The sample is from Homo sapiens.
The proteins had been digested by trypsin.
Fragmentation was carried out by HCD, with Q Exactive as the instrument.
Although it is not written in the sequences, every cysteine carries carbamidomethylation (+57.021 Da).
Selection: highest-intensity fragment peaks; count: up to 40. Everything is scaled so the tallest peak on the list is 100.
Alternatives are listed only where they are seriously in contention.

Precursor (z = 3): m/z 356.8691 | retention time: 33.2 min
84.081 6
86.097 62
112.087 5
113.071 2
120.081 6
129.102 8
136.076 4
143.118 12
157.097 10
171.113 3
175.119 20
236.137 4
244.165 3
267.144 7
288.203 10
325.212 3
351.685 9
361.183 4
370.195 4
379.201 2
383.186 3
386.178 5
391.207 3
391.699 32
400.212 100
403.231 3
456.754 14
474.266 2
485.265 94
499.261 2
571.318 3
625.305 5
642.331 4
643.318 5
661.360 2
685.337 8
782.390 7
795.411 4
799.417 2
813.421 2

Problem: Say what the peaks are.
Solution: 175.119 (y1+ +R), 361.183 (y3+ +GE), 351.685 (y6++ +GQR), 799.417 (y7+ +P), 400.212 (y7++), 267.144 (y7+++), 456.754 (y8++ +L), 485.265 (y9++ +G), 157.097 (b2+ +VG), 685.337 (y6-NH3+), 782.390 (y7-NH3+), 391.207 (y7-H2O++), 391.699 (y7-NH3++), 129.102 (a2+), 143.118 (int. GL-CO), 171.113 (int. GL), 625.305 (int. PGQRGE), 86.097 (immonium L/I), 112.087 (immonium R-NH3)

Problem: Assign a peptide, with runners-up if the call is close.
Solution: VGLPGQRGER (confidence 99%)